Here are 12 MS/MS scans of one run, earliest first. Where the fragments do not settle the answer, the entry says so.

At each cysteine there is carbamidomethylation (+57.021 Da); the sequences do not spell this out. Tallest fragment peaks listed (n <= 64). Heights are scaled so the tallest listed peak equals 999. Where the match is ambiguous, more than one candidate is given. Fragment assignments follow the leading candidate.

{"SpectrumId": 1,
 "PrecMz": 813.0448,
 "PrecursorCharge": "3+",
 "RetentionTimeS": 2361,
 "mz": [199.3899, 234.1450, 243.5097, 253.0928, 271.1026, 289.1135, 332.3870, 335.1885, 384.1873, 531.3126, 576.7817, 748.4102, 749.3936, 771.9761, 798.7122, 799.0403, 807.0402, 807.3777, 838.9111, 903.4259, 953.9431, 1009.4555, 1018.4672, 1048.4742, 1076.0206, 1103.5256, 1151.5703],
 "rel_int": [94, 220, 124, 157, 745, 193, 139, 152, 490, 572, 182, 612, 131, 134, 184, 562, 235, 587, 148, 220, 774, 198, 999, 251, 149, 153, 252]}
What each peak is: 234.15 [y2]; 335.19 [y3]; 531.31 [y5]; 1048.47 [y10]; 838.91 [y15++]; 903.43 [y16++]; 953.94 [y17++]; 1018.47 [y18++]; 289.11 [b3]; 1009.46 [y18-H2O++]; 271.10 [b3-H2O]; 384.19 [b4-H2O]; 807.04 [p-H2O+++]; 807.38 [p-NH3+++]
Shortlist:
- [Carbamyl]-GSTIETEQKEDKGEDSEPVTSK - probable
Calculated mass: 2436.1140 Da
Cleavages seen: 9 of 21
Species: Homo sapiens

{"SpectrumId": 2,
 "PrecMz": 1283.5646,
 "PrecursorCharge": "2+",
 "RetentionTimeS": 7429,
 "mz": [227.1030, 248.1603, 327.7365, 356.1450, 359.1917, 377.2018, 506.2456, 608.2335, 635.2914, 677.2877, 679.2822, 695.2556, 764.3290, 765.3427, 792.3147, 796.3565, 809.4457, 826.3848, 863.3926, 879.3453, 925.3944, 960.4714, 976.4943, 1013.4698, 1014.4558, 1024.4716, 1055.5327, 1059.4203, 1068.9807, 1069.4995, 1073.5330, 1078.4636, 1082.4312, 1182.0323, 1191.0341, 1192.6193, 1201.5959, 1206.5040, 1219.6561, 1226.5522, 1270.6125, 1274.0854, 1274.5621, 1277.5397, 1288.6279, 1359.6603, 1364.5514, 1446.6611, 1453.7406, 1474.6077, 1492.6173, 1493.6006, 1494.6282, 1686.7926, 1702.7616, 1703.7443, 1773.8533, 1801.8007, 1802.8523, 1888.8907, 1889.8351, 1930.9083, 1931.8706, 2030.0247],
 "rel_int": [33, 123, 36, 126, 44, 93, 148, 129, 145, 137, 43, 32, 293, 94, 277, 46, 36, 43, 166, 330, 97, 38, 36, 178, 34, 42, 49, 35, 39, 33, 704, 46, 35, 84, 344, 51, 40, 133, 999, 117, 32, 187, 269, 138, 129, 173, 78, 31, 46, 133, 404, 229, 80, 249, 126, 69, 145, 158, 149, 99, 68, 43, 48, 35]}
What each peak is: 248.16 [y2]; 377.20 [y3]; 506.25 [y4]; 635.29 [y5]; 764.33 [y6]; 863.39 [y7]; 976.49 [y8]; 1073.53 [y9]; 1201.60 [y10]; 1288.63 [y11]; 1359.66 [y12]; 1686.79 [y15]; 1773.85 [y16]; 1888.89 [y17]; 1013.47 [y18++]; 1191.03 [y21++]; 1226.55 [y22++]; 1078.46 [b10]; 1493.60 [b14]; 1703.74 [b16]; 1802.85 [b17]; 1931.87 [b18]; 359.19 [y3-H2O]; 1055.53 [y9-H2O]; 1270.61 [y11-H2O]; 1068.98 [y19-H2O++]; 1182.03 [y21-H2O++]; 1274.56 [p-H2O++]; 227.10 [int(PE)]; 356.15 [int(PEE)]; 608.23 [int(PEEHD)]
Shortlist:
- [Carbamyl]-AAPEEHDSPTEASQPIVEEEETK - secure
Calculated mass: 2565.1355 Da
Cleavages seen: 18 of 22
Species: Homo sapiens

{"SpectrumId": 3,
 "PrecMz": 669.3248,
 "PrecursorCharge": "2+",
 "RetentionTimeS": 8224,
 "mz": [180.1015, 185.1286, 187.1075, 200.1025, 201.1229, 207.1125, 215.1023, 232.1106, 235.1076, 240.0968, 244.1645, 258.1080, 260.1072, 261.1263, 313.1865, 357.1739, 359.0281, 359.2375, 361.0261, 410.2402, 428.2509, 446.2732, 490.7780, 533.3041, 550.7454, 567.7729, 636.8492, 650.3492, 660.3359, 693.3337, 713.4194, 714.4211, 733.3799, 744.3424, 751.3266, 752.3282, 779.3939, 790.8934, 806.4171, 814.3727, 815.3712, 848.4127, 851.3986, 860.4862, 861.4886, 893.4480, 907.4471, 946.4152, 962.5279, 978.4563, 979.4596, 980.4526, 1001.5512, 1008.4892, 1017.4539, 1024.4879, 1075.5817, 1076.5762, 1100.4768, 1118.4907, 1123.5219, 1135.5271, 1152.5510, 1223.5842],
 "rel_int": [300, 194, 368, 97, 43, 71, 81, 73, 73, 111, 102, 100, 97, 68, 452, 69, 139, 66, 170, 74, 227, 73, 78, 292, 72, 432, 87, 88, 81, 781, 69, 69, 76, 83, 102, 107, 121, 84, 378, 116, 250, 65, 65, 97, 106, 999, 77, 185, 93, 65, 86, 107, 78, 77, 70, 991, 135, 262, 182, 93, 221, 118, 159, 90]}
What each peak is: 359.24 [y3]; 446.27 [y4]; 533.30 [y5]; 693.33 [y6]; 806.42 [y7]; 893.45 [y8]; 1024.49 [y9]; 1152.55 [y10]; 1223.58 [y11]; 185.13 [b2]; 313.19 [b3]; 1135.53 [y10-NH3]; 567.77 [y10-H2O++]; 200.10 [int(AQ)]; 201.12 [int(SI)]; 232.11 [int(QM-CO)]; 260.11 [int(QM)]
Shortlist:
- LAQMSICSSLAR via the M+1 peak - probable
Calculated mass: 1335.6639 Da
Cleavages seen: 9 of 11
Species: Homo sapiens

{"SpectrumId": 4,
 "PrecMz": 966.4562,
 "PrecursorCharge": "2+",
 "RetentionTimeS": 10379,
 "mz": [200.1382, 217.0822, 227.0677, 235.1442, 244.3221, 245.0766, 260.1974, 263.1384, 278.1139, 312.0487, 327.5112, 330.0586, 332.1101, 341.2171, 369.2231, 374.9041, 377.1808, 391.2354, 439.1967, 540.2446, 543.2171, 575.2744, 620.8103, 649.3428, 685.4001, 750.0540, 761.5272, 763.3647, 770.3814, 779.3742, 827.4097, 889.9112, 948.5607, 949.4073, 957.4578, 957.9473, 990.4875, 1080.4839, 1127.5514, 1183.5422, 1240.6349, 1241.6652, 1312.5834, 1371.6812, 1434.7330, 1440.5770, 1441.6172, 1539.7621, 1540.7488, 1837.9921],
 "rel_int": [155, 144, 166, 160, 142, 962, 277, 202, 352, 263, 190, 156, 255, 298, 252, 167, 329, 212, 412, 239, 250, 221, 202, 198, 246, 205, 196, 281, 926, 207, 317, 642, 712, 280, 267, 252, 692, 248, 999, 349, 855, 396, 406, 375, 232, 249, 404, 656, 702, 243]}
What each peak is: 260.20 [y2]; 391.24 [y3]; 763.36 [y6]; 990.49 [y8]; 1127.55 [y9]; 1240.63 [y10]; 620.81 [y10++]; 1371.68 [y11]; 1539.76 [y13]; 770.38 [y13++]; 827.41 [y14++]; 278.11 [b2]; 543.22 [b5-NH3]; 957.46 [p-NH3++]
Shortlist:
- YNNPAMLHNIDQEMLK via the M+1 peak - favoured
- YNN[Deamidated]PAMLHNIDQEMLK - outside chance
Species: Homo sapiens

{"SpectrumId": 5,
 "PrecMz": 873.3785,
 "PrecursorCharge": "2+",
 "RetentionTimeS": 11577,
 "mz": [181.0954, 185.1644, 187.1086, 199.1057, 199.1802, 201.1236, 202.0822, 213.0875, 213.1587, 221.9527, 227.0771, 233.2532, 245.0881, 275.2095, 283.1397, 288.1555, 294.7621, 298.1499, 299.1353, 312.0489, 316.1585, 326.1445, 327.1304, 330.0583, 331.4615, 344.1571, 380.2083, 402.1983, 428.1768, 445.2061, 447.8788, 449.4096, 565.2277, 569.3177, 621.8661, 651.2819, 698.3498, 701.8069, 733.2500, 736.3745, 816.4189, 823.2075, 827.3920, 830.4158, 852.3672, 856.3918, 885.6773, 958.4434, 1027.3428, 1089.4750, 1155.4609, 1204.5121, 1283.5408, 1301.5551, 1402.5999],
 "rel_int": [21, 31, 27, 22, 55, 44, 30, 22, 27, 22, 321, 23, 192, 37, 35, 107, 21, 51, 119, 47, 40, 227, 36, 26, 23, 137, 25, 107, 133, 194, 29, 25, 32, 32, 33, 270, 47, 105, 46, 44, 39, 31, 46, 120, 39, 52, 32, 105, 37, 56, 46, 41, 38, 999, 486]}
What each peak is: 275.21 [y2]; 569.32 [y4]; 698.35 [y5]; 827.39 [y6]; 958.44 [y7]; 1089.48 [y8]; 1204.51 [y9]; 1301.56 [y10]; 651.28 [y10++]; 1402.60 [y11]; 701.81 [y11++]; 245.09 [b2]; 344.16 [b3]; 445.21 [b4]; 1283.54 [y10-H2O]; 227.08 [b2-H2O]; 326.14 [b3-H2O]; 327.13 [b3-NH3]; 428.18 [b4-NH3]; 316.16 [a3]; 181.10 [int(TP-H2O)]; 187.11 [int(SV)]; 199.11 [int(TP)]; 201.12 [int(VT)]; 213.09 [int(PD)]; 288.16 [int(SVT)]; 733.25 [int(PDMMEE)]
Shortlist:
- [Carbamyl]-NSVTPDMMEEMYKK - secure
Calculated mass: 1744.7470 Da
Cleavages seen: 10 of 13
Species: Homo sapiens

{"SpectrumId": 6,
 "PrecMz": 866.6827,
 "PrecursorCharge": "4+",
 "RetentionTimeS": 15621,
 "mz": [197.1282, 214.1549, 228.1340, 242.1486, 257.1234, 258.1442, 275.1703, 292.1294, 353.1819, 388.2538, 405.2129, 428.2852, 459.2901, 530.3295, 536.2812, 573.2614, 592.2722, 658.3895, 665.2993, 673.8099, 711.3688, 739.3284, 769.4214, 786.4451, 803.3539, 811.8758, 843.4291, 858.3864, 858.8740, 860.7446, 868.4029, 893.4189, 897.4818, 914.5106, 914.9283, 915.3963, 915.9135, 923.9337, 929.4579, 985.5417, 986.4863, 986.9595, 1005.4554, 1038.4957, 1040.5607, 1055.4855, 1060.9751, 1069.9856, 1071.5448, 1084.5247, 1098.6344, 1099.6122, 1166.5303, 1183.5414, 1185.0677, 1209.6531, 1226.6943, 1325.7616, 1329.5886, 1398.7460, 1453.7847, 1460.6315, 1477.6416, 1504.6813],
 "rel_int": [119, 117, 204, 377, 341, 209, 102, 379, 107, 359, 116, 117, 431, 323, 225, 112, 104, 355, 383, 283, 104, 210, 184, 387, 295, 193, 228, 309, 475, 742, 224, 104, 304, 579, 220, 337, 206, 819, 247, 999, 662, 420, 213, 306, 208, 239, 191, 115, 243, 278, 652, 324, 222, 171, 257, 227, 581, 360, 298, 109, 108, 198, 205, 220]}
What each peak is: 275.17 [y2]; 388.25 [y3]; 459.29 [y4]; 530.33 [y5]; 658.39 [y6]; 786.45 [y7]; 914.51 [y8]; 985.54 [y9]; 1098.63 [y10]; 1226.69 [y11]; 1325.76 [y12]; 1453.78 [y13]; 242.15 [b2]; 1055.49 [b8]; 1183.54 [b9]; 592.27 [b9++]; 673.81 [b10++]; 1477.64 [b11]; 739.33 [b11++]; 803.35 [b12++]; 923.93 [b14++]; 1005.46 [b15++]; 258.14 [y2-NH3]; 769.42 [y7-NH3]; 897.48 [y8-NH3]; 1209.65 [y11-NH3]; 353.18 [b3-NH3]; 1166.53 [b9-NH3]; 1329.59 [b10-NH3]; 665.30 [b10-NH3++]; 1460.63 [b11-NH3]; 858.39 [b13-H2O++]; 858.87 [b13-NH3++]; 914.93 [b14-H2O++]; 1060.98 [b16-NH3++]; 214.15 [a2]; 228.13 [int(QV)]; 257.12 [int(QQ)]; 292.13 [int(YQ)]; 405.21 [int(QLY)]
Shortlist:
- QLQEQHYQQYMQQLYQVQLAQQQAALQK via the M+1 peak - favoured
- QLQEQHYQQYMQQLYQ[Deamidated]VQLAQQQAALQK - outside chance
Species: Homo sapiens

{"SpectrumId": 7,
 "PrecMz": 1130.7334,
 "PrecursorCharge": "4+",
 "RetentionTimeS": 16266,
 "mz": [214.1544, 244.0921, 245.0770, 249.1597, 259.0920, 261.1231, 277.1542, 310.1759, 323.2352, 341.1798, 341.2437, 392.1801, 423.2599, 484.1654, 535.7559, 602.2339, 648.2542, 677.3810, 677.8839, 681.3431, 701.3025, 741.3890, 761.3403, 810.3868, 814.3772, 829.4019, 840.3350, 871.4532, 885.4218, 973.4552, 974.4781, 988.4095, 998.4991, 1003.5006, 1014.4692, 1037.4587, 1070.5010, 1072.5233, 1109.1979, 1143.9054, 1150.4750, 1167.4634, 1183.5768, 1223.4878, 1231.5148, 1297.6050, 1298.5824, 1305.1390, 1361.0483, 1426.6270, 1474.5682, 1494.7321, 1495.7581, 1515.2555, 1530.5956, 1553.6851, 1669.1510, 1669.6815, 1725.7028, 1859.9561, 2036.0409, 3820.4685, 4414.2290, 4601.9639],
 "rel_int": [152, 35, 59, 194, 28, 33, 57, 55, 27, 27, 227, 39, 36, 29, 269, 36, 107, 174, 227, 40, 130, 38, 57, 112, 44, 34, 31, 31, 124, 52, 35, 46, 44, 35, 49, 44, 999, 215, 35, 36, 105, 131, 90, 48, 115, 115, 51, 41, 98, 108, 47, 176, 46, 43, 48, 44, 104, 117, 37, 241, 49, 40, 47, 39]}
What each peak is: 310.18 [y2]; 423.26 [y3]; 681.34 [y5]; 341.18 [y5++]; 810.39 [y6]; 973.46 [y7]; 1070.50 [y8]; 535.76 [y8++]; 1183.58 [y9]; 277.15 [b2]; 392.18 [b3]; 988.41 [b16++]; 1231.51 [b20++]; 1361.05 [b22++]; 1669.15 [b27++]; 1725.70 [b28++]; 249.16 [a2]; 648.25 [int(PYEEE)]
Shortlist:
- YLDEGETDEDKMEEYKDELEMQQDEEN[Deamidated]LPYEEEIYK - uncertain
- YLDEGETDEDKMEEYKDELEMQQ[Deamidated]DEENLPYEEEIYK - outside chance
- YLDEGETDEDKMEEYKDELEMQQDEENLPYEEEIYK via the M+1 peak - outside chance
- YLDEGETDEDKMEEYKDELEMQ[Deamidated]QDEENLPYEEEIYK - outside chance
Species: Homo sapiens

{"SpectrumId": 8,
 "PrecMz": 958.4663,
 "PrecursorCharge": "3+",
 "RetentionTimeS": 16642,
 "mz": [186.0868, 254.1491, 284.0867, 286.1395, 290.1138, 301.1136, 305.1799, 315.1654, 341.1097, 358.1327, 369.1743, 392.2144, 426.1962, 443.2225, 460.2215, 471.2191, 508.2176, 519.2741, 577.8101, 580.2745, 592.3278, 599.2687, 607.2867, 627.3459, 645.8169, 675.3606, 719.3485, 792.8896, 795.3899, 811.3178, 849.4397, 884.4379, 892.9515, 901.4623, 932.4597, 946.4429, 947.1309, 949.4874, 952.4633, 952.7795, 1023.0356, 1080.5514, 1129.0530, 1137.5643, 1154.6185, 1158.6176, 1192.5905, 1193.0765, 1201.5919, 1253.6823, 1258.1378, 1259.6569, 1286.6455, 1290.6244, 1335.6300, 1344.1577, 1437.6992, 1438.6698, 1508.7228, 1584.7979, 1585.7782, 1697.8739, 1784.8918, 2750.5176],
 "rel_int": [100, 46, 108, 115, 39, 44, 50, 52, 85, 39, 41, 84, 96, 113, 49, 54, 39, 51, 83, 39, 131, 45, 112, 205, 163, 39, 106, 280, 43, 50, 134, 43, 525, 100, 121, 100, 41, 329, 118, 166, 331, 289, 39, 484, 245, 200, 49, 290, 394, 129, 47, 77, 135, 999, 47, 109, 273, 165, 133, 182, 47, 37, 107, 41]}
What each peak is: 305.18 [y3]; 392.21 [y4]; 592.33 [y6]; 901.46 [y9]; 1154.62 [y11]; 577.81 [y11++]; 1253.68 [y12]; 627.35 [y12++]; 1584.80 [y15]; 792.89 [y15++]; 1697.87 [y16]; 849.44 [y16++]; 1784.89 [y17]; 892.95 [y17++]; 949.49 [y18++]; 1023.04 [y19++]; 1080.55 [y20++]; 1137.56 [y21++]; 1201.59 [y22++]; 1258.14 [y23++]; 1286.65 [y24++]; 1344.16 [y25++]; 186.09 [b2]; 301.11 [b3]; 358.13 [b4]; 471.22 [b5]; 599.27 [b6]; 884.44 [y9-NH3]; 1129.05 [y21-NH3++]; 1192.59 [y22-H2O++]; 1193.08 [y22-NH3++]; 1335.63 [y25-NH3++]; 284.09 [b3-NH3]; 341.11 [b4-NH3]; 811.32 [b8-NH3]; 443.22 [a5]; 952.46 [p-NH3+++]; 286.14 [int(DGL)]
Shortlist:
- GQDGLQNDFLSISEDVPRPPDTVSTGK via the M+1 peak - probable
Calculated mass: 2871.3886 Da
Cleavages seen: 17 of 26
Species: Homo sapiens

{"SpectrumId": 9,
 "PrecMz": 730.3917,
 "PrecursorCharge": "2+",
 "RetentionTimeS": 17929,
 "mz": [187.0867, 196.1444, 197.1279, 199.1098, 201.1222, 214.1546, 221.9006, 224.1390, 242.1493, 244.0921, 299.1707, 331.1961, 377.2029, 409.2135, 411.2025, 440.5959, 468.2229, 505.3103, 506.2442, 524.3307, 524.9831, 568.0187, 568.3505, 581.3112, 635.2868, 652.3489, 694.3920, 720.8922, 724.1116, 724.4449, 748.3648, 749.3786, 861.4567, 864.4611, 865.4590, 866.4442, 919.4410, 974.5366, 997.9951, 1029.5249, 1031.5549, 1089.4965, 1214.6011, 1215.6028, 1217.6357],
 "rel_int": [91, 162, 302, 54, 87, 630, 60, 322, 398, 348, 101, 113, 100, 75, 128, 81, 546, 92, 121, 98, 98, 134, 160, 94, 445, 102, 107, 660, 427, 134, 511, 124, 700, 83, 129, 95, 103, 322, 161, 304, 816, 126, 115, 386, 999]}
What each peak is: 377.20 [y3]; 506.24 [y4]; 635.29 [y5]; 748.36 [y6]; 861.46 [y7]; 974.54 [y8]; 1031.55 [y9]; 1217.64 [y10]; 242.15 [b2]; 224.14 [b2-H2O]; 411.20 [b3-NH3]; 468.22 [b4-NH3]; 581.31 [b5-NH3]; 694.39 [b6-NH3]; 214.15 [a2]; 720.89 [p-H2O++]
Shortlist:
- QLWGLLIEETEK via the M+1 peak - probable
Calculated mass: 1457.7766 Da
Cleavages seen: 8 of 11
Species: Homo sapiens

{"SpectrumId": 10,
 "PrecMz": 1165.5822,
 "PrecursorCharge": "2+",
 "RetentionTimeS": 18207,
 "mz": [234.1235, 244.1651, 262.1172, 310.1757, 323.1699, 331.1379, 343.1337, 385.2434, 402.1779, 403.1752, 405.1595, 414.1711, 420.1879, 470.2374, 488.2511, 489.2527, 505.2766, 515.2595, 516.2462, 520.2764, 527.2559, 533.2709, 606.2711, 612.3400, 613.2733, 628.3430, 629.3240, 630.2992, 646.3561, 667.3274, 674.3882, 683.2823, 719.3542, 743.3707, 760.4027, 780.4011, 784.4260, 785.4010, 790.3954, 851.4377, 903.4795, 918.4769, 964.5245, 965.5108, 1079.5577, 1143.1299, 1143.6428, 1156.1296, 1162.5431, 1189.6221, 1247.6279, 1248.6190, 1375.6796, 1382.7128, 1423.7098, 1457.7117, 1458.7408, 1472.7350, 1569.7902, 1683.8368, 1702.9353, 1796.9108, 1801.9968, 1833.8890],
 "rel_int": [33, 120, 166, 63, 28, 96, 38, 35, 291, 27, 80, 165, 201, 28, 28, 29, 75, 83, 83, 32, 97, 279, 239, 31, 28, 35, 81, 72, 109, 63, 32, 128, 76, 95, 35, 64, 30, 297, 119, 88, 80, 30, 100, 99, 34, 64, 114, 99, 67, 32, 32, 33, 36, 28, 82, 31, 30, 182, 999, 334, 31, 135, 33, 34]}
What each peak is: 606.27 [y6]; 719.35 [y7]; 790.40 [y8]; 903.48 [y9]; 1247.63 [y12]; 1375.68 [y13]; 1472.74 [y14]; 1569.79 [y15]; 785.40 [y15++]; 1683.84 [y16]; 1796.91 [y17]; 262.12 [b2]; 420.19 [b4]; 533.27 [b5]; 646.36 [b6]; 760.40 [b7]; 331.14 [b3-H2O]; 402.18 [b4-H2O]; 515.26 [b5-H2O]; 516.25 [b5-NH3]; 628.34 [b6-H2O]; 629.32 [b6-NH3]; 743.37 [b7-NH3]; 234.12 [a2]; 505.28 [a5]; 323.17 [int(PPQ)]; 385.24 [int(SAII)]
Shortlist:
- NFSAIINPPQACILAIGASEDK via the M+1 peak - probable
Calculated mass: 2328.1784 Da
Cleavages seen: 12 of 21
Species: Homo sapiens

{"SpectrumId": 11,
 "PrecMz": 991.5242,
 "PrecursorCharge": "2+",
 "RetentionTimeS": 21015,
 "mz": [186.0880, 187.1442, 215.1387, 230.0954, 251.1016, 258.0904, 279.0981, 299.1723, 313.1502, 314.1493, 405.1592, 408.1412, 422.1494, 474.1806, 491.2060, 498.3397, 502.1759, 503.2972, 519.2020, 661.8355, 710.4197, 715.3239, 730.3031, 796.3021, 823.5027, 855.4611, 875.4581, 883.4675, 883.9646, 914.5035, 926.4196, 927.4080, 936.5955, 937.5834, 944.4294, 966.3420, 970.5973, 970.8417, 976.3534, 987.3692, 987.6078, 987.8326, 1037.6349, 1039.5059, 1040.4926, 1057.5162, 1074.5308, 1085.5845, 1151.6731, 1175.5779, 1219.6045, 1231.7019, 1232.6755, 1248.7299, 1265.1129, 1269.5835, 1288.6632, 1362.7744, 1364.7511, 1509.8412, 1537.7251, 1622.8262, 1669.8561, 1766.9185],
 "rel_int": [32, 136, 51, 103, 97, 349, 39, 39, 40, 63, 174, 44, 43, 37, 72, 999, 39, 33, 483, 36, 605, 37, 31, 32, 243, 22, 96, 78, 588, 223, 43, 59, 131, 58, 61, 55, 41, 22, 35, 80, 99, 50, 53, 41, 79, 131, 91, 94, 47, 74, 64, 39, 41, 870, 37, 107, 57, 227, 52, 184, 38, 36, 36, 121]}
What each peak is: 498.34 [y4]; 710.42 [y6]; 823.50 [y7]; 936.60 [y8]; 1037.63 [y9]; 1151.67 [y10]; 1248.73 [y11]; 1362.77 [y12]; 1509.84 [y13]; 1766.92 [y15]; 883.96 [y15++]; 215.14 [b2]; 944.43 [b8]; 1231.70 [y11-NH3]; 875.46 [y15-NH3++]; 715.32 [b6-H2O]; 926.42 [b8-H2O]; 927.41 [b8-NH3]; 187.14 [a2]; 230.10 [int(PC-CO)]; 258.09 [int(PC)]; 313.15 [int(PNT)]; 405.16 [int(PCF)]; 422.15 [int(CFN)]; 519.20 [int(PCFN)]
Shortlist:
- TIPCFNPNTLLPDPLLR via the M+1 peak - probable
Calculated mass: 1980.0503 Da
Cleavages seen: 10 of 16
Species: Homo sapiens

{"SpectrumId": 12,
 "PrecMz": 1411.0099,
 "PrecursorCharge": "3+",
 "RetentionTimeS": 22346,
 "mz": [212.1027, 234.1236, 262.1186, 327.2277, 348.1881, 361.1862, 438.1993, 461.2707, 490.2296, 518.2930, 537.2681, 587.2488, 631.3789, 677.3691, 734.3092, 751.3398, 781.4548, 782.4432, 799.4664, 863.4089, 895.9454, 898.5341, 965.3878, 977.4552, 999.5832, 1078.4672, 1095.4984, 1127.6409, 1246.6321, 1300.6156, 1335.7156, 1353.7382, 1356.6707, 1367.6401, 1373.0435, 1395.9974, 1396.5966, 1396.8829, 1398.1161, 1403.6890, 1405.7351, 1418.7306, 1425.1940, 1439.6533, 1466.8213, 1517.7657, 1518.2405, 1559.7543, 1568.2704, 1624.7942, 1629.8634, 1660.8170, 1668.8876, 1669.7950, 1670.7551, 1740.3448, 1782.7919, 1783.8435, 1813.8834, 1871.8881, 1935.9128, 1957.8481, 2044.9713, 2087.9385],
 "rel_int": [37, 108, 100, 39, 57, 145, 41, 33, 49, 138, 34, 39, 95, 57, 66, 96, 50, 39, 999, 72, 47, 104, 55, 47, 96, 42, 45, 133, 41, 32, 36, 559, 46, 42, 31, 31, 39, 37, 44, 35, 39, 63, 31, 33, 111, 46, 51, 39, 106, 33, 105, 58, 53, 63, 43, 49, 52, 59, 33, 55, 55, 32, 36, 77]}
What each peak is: 348.19 [y3]; 461.27 [y4]; 518.29 [y5]; 631.38 [y6]; 799.47 [y8]; 898.53 [y9]; 999.58 [y10]; 1127.64 [y12]; 1353.74 [y14]; 677.37 [y14++]; 1466.82 [y15]; 1668.89 [y17]; 1568.27 [y30++]; 1740.34 [y33++]; 1813.88 [y34++]; 262.12 [b2]; 361.19 [b3]; 490.23 [b4]; 751.34 [b6]; 1095.50 [b9]; 781.45 [y8-H2O]; 782.44 [y8-NH3]; 1335.72 [y14-H2O]; 1559.75 [y30-NH3++]; 587.25 [b5-NH3]; 734.31 [b6-NH3]; 965.39 [b8-NH3]; 1078.47 [b9-NH3]; 234.12 [a2]
Shortlist:
- NFVENFCAITGQSLNHVLCNQDSDLPEGATVPALGLSNK via the M+1 peak - favoured

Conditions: The sample was obtained from Homo sapiens. Recorded for this sample: material: cell lysate tryptic digest; method: 1D RP UHPLC-MS/MS, 480 min gradient. Cleaved with trypsin. Fragmentation method: HCD.